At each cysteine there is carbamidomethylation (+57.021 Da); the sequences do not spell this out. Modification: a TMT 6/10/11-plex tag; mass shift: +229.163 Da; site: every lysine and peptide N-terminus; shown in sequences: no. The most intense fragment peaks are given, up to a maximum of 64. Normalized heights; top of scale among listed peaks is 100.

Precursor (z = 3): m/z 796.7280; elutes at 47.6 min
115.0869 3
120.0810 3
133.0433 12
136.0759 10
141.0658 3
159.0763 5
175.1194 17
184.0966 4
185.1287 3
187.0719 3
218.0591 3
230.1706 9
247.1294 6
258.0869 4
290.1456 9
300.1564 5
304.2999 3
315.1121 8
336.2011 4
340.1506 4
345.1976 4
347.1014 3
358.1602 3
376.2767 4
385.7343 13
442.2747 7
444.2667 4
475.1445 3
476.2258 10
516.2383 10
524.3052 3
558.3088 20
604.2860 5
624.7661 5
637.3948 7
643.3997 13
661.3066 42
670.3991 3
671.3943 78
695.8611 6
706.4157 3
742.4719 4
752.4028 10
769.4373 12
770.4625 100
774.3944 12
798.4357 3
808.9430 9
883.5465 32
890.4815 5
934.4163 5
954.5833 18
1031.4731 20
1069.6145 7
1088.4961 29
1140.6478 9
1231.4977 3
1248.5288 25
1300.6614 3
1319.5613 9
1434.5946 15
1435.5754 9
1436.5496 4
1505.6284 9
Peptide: DVGGIVLAN(+0.98)ACGPCIGQWDR
Probability correct: 99%
Other candidates: none in contention
PTMs: deamidation on N9
Chemical formula: C99[13C]4H163N28[15N]O32S2
Calculated mass: 2387.1565 Da
Cleavages seen: 18 of 19
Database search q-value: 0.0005
Measured neutral mass: 2387.162 Da
Residues the ladder does not order: none
Ions assigned:
| m/z | ion |
|---|---|
| 175.1194 | y1 |
| 290.1456 | y2 |
| 476.2258 | y3 |
| 604.2860 | y4 |
| 661.3066 | y5 |
| 774.3944 | y6 |
| 934.4163 | y7 |
| 1031.4731 | y8 |
| 516.2383 | y8++ |
| 1088.4961 | y9 |
| 1248.5288 | y10 |
| 624.7661 | y10++ |
| 1319.5613 | y11 |
| 1434.5946 | y12 |
| 1505.6284 | y13 |
| 345.1976 | b1 |
| 444.2667 | b2 |
| 558.3088 | b4 |
| 671.3943 | b5 |
| 770.4625 | b6 |
| 883.5465 | b7 |
| 954.5833 | b8 |
| 1069.6145 | b9 |
| 1140.6478 | b10 |
| 1231.4977 | y10-NH3 |
| 643.3997 | a5 |
| 742.4719 | a6 |
| 159.0763 | AN(+0.98)-CO internal |
| 185.1287 | LA internal |
| 187.0719 | AN(+0.98) internal |
| 218.0591 | CG internal |
| 300.1564 | LAN(+0.98) internal |
| 315.1121 | CGP internal |
| 347.1014 | N(+0.98)AC internal |
| 475.1445 | CGPC internal |
| 133.0433 | imm C(cam) |
| 230.1706 | intact tag |

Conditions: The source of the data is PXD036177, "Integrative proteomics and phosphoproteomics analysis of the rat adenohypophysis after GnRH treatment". Species of origin: Rattus norvegicus. Protein cleavage by trypsin. Mass spectrometer: Q Exactive HF. Fragmentation method: HCD.